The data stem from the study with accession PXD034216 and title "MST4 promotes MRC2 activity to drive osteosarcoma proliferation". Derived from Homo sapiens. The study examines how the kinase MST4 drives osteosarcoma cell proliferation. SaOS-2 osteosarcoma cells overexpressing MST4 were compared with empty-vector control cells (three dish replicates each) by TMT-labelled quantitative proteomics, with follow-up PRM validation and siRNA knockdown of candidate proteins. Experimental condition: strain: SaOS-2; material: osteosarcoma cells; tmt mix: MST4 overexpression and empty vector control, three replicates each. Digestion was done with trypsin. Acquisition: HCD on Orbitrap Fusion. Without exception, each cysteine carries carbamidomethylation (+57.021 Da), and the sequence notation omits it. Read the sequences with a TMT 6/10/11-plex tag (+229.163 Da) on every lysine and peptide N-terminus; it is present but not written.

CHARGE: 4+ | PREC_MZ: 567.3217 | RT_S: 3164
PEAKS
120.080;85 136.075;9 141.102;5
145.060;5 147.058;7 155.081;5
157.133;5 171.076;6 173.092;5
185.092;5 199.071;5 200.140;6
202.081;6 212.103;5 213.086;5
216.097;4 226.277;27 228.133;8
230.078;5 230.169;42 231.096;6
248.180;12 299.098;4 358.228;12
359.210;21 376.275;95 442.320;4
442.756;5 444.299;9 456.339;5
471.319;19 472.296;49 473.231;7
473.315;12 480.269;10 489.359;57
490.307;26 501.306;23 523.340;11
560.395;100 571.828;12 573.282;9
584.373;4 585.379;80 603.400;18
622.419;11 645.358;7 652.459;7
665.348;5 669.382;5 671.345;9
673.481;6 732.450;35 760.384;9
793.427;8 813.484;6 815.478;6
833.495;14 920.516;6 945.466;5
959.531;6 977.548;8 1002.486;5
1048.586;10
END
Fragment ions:
376.275 → y1
489.359 → y2
560.395 → y3
673.481 → y4
359.210 → b1
472.296 → b2
585.379 → b3
732.450 → b4
833.495 → b5
977.548 → b7
1048.586 → b8
815.478 → b5-H2O
959.531 → b7-H2O
444.299 → a2
145.060 → int(SG)
155.081 → int(AT-H2O)
173.092 → int(AT)
200.140 → int(NI-CO)
202.081 → int(SN)
213.086 → int(TE-H2O)
216.097 → int(SGA)
228.133 → int(NI)
231.096 → int(TE)
120.080 → F immonium
230.169 → cleaved tag
Peptide matches:
1. EIIFTSGATESNNIAIK - 0.99
Theoretical neutral mass: 2265.2622 Da
Explained intensity: 65%
Backbone bonds with an ion: 11 of 16
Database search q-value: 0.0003
Protein match: Cysteine desulfurase (NFS1, Q9Y697)
Location: 120-136
Species: Homo sapiens
Order taken from the database: S6-G7, T9-N13